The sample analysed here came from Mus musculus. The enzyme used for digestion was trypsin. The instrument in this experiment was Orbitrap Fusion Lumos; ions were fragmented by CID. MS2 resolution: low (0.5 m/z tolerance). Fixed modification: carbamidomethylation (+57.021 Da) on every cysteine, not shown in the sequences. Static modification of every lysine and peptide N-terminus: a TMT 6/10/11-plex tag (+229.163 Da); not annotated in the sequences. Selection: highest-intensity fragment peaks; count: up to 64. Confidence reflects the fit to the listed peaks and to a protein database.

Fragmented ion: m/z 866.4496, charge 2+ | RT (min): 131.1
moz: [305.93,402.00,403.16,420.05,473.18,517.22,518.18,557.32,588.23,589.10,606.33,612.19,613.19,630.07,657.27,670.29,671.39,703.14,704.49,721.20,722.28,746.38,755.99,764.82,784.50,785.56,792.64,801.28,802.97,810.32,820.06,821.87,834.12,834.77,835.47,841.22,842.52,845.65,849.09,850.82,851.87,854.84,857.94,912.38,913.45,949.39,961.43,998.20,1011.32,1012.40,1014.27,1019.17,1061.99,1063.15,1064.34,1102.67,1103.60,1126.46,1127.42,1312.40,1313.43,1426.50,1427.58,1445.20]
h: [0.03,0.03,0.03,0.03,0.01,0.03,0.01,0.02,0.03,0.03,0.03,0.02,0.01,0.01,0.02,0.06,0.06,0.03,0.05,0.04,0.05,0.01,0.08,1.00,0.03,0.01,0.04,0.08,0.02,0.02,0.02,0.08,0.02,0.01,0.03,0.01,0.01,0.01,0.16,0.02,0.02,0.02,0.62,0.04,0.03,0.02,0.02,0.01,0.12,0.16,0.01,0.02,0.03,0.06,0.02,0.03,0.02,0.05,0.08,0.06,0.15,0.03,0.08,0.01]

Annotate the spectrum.
305.93 is y2 +TW; 420.05 is y3 +N; 721.20 is y5 +DW; 670.29 is b4; 912.38 is b6 +NQ; 1011.32 is b7 +V; 1126.46 is b8 +D; 1426.50 is b10 +WN; 402.00 is y3-H2O; 703.14 is y5-H2O; 913.45 is b6 isotope

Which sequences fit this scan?
VDLLNQVDWNTW
Match probability: 99%

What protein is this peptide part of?
Leukotriene A-4 hydrolase (Lta4h, P24527), residues 437 to 448.

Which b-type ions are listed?
b4, b6, b7, b8 and b10.

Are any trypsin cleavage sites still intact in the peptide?
No missed cleavages.

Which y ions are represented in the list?
y2, y3 and y5.